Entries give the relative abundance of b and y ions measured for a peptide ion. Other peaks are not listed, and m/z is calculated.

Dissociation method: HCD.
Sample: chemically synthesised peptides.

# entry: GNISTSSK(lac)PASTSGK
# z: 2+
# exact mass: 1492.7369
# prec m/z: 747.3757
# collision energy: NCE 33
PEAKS
147.113 / 10 y1
172.072 / 48 b2
285.156 / 14 b3
291.166 / 9 y3
372.188 / 5 b4
392.214 / 10 y4
479.246 / 15 y5
647.336 / 100 y7
847.452 / 18 y8
934.484 / 17 y9
1021.516 / 22 y10
1122.564 / 22 y11
1209.596 / 28 y12
END

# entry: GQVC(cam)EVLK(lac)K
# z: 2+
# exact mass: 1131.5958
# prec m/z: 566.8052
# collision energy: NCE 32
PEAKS
147.113 / 35 y1
186.087 / 100 b2
285.156 / 15 b3
347.229 / 19 y2
424.731 / 1 y6^2
460.313 / 18 y3
493.752 / 1 b8^2
559.381 / 15 y4
688.424 / 14 y5
786.381 / 2 b7
848.455 / 1 y6
END

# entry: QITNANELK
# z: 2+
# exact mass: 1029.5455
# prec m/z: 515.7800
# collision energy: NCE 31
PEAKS
147.113 / 100 y1
242.150 / 17 b2
260.197 / 43 y2
344.685 / 2 y6^2
389.239 / 10 y3
395.209 / 11 y7^2
503.282 / 30 y4
574.320 / 38 y5
688.362 / 38 y6
771.363 / 9 b7
789.410 / 98 y7
884.447 / 1 b8
902.494 / 7 y8
END

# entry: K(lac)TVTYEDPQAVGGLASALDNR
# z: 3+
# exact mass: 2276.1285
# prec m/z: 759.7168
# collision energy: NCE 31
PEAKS
175.119 / 71 y1
201.123 / 19 b3^2
289.162 / 58 y2
302.171 / 12 b2
404.189 / 17 y3
430.235 / 7 y8^2
502.287 / 14 b4
503.740 / 10 b8^2
517.273 / 17 y4
536.791 / 1 y11^2
567.769 / 10 b9^2
588.310 / 7 y5
603.288 / 24 b10^2
652.822 / 4 b11^2
665.350 / 16 b5
675.342 / 59 y6
681.333 / 13 b12^2
746.379 / 47 y7
766.386 / 12 b14^2
794.393 / 17 b6
859.463 / 25 y8
909.420 / 58 b7
916.485 / 28 y9
973.506 / 100 y10
988.490 / 18 y19^2
994.994 / 4 b19^2
1072.575 / 12 y11
1134.531 / 6 b9
1143.612 / 8 y12
1205.568 / 10 b10
1418.680 / 1 b13
END

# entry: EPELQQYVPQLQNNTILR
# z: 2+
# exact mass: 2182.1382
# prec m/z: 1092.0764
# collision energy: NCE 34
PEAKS
175.119 / 18 y1
227.103 / 49 b2
288.203 / 10 y2
356.145 / 6 b3
401.287 / 4 y3
469.229 / 3 b4
550.315 / 6 y9^2
597.288 / 4 b5
725.346 / 3 b6
730.421 / 5 y6
857.965 / 3 y14^2
858.479 / 9 y7
971.563 / 5 y8
1196.675 / 100 y10
1295.743 / 11 y11
1458.806 / 11 y12
1586.865 / 6 y13
1714.923 / 31 y14
END

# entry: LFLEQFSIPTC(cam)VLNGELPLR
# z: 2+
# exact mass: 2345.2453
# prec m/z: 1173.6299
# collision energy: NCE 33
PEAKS
175.119 / 4 y1
261.160 / 21 b2
288.203 / 1 y2
374.244 / 5 b3
385.256 / 11 y3
498.340 / 9 y4
503.286 / 4 b4
627.382 / 1 y5
631.345 / 2 b5
684.404 / 4 y6
684.869 / 1 y12^2
778.413 / 1 b6
798.447 / 4 y7
865.445 / 1 b7
911.531 / 5 y8
978.529 / 1 b8
1010.599 / 3 y9
1170.630 / 2 y10
1271.678 / 2 y11
1368.730 / 100 y12
1481.814 / 7 y13
1568.846 / 15 y14
1715.915 / 7 y15
1843.974 / 2 y16
1973.016 / 1 y17
END

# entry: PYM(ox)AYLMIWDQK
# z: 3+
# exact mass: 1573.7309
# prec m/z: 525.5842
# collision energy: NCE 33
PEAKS
147.113 / 26 y1
261.123 / 23 b2
275.171 / 45 y2
390.198 / 49 y3
408.159 / 68 b3
479.196 / 71 b4
576.278 / 100 y4
642.259 / 69 b5
689.362 / 71 y5
755.343 / 53 b6
820.402 / 38 y6
886.384 / 13 b7
END

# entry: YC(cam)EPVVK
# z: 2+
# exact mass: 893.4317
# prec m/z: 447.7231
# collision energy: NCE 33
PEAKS
147.113 / 47 y1
221.655 / 2 y4^2
246.181 / 46 y2
324.101 / 30 b2
345.250 / 9 y3
366.191 / 3 y6^2
442.302 / 100 y4
453.144 / 11 b3
550.197 / 5 b4
571.345 / 27 y5
649.265 / 4 b5
731.376 / 87 y6
END

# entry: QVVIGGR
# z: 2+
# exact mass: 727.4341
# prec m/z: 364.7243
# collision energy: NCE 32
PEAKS
175.119 / 11 y1
201.627 / 6 y4^2
228.134 / 12 b2
232.140 / 5 y2
251.161 / 5 y5^2
289.162 / 80 y3
327.203 / 3 b3
402.246 / 69 y4
501.314 / 100 y5
554.330 / 1 b6
600.383 / 6 y6
END

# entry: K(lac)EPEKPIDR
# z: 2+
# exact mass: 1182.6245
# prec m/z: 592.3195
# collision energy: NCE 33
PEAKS
175.119 / 14 y1
290.146 / 1 y2
314.692 / 3 y5^2
330.166 / 23 b2
379.214 / 1 y6^2
403.230 / 1 y3
427.219 / 1 b3
427.740 / 55 y7^2
492.261 / 1 y8^2
500.283 / 31 y4
556.261 / 1 b4
628.378 / 20 y5
684.356 / 1 b5
757.420 / 7 y6
854.473 / 100 y7
983.516 / 4 y8
1009.520 / 1 b8
END

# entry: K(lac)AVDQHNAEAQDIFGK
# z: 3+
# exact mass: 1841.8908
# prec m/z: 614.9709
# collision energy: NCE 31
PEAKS
147.113 / 100 y1
204.134 / 77 y2
351.203 / 82 y3
371.229 / 91 b3
433.212 / 35 b7^2
464.287 / 45 y4
486.256 / 21 b4
489.748 / 22 y9^2
568.770 / 42 b10^2
579.314 / 7 y5
632.799 / 13 b11^2
679.328 / 15 y12^2
690.313 / 32 b12^2
736.842 / 77 y13^2
746.855 / 10 b13^2
778.409 / 70 y7
786.376 / 36 y14^2
821.895 / 34 y15^2
865.416 / 16 b7
907.452 / 31 y8
936.453 / 4 b8
1092.532 / 36 y10
END